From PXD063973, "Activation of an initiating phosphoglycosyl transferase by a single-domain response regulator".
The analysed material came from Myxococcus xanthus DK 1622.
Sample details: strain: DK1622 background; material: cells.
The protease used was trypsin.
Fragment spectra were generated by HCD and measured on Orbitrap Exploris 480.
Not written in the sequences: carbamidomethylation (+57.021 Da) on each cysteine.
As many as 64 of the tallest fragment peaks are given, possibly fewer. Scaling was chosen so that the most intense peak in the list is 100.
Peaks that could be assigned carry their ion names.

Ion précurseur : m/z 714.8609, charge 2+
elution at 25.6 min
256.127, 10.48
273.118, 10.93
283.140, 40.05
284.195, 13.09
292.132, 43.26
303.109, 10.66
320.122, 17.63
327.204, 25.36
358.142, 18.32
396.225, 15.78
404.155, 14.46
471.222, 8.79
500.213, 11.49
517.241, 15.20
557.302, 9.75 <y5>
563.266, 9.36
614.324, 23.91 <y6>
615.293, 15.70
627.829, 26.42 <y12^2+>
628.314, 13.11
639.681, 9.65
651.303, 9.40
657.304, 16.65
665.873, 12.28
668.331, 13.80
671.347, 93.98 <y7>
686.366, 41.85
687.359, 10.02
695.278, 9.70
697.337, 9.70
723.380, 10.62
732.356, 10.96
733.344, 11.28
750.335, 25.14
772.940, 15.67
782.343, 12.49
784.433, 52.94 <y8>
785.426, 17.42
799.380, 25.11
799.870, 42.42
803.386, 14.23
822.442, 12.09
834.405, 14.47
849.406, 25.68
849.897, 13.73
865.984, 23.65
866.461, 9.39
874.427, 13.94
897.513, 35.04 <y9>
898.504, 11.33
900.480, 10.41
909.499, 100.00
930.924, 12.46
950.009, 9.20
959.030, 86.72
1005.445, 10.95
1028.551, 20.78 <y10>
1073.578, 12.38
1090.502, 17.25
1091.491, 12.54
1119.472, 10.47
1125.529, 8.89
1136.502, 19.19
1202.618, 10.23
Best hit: SSPEMLLGGPVDAR
Confidence in the match: 99%
PTMs: none; Formula: C60H101N17O21S; Precursor error: -0.4 ppm; Share of listed intensity explained: 20%; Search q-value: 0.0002; Neutral mass: 1427.707 Da; Residues whose order the peaks leave open: P3-E4, P10-R14